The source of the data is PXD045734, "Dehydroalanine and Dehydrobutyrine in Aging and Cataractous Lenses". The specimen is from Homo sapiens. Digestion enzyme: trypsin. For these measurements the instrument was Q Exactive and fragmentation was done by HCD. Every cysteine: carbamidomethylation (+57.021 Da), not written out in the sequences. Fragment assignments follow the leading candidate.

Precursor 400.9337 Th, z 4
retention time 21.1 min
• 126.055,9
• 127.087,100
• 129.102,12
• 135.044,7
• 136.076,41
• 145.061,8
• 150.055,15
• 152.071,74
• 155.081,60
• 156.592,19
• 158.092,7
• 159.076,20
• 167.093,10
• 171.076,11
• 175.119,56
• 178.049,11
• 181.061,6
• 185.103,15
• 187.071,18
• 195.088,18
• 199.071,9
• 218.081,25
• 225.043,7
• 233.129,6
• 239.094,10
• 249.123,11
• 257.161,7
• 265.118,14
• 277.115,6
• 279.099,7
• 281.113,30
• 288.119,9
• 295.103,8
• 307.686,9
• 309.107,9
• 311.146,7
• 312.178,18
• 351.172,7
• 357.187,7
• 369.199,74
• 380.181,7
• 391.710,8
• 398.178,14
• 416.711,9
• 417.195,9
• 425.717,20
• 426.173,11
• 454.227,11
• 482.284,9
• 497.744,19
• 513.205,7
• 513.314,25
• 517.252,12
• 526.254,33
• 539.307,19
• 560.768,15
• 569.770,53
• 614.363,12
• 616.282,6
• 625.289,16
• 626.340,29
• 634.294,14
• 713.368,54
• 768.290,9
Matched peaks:
ion	m/z
y1	175.12
y2	312.18
y2++	156.59
y3	369.20
y3++	185.10
y4	482.28
y5	539.31
y6	626.34
y7	713.37
y7++	357.19
y8++	425.72
y9++	454.23
y10++	497.74
y11++	526.25
y11+++	351.17
y12++	569.77
y12+++	380.18
y13++	634.29
b2	171.08
y1-NH3	158.09
y4-NH3++	233.13
y8-H2O++	416.71
y11-H2O++	517.25
y12-H2O++	560.77
y13-H2O++	625.29
internal-SG	145.06
internal-GH-CO	167.09
internal-GH	195.09
internal-P(ox)Y-CO	249.12
internal-P(ox)Y	277.12
imm Y	136.08
Match: GP(ox)YESGSGHSSGLGHR [favoured, 70%]
Neutral mass: 1599.706 Da